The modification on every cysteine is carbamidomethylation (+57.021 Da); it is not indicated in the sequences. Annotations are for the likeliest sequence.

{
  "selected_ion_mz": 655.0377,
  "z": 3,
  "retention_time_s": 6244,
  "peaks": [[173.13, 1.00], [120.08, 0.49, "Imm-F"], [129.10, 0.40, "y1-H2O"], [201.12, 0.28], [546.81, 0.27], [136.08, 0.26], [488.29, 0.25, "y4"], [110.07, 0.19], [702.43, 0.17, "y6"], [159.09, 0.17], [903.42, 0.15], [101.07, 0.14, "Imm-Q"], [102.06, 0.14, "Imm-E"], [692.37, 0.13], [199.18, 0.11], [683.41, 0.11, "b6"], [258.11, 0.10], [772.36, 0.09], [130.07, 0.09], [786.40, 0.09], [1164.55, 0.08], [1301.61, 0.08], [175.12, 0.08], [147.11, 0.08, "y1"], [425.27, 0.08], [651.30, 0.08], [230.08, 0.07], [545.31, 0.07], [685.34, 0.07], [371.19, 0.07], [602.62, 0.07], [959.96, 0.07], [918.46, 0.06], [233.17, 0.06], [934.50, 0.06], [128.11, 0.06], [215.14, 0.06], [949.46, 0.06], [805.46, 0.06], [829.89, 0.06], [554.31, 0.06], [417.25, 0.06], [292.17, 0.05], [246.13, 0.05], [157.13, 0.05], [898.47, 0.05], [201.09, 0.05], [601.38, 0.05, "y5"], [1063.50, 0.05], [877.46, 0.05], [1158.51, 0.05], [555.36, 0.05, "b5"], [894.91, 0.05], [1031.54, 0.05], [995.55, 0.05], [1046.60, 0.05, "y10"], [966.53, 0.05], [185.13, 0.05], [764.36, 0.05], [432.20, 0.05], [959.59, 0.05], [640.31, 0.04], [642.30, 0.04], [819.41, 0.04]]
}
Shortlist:
- KELLAQFSSGSLTLPMLK, probability 90%
Molecular formula: C89H151N21O26S
Calculated monoisotopic mass: 1962.0860 Da
Matched intensity: 27%
Cleavages seen: 7 of 17
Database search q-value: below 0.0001
Neutral mass: 1962.091 Da
Order taken from the database: K1-A5, F7-S8, S9-L12, P15-L17
Probably mixed in: FFHPDQWAELFQAAGAK (3+, m/z 654.99): y5 417.25, b3 432.20, y6 545.31, y7 692.37, y8 805.46, y9 934.50, b9 1158.51

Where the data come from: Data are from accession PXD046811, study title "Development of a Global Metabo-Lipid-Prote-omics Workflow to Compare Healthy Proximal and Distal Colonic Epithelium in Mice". This one is from Mus musculus. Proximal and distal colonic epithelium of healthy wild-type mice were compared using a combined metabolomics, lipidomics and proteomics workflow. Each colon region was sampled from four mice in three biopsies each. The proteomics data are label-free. The proteins were cleaved with trypsin. Instrument and fragmentation method: Q Exactive HF-X, HCD.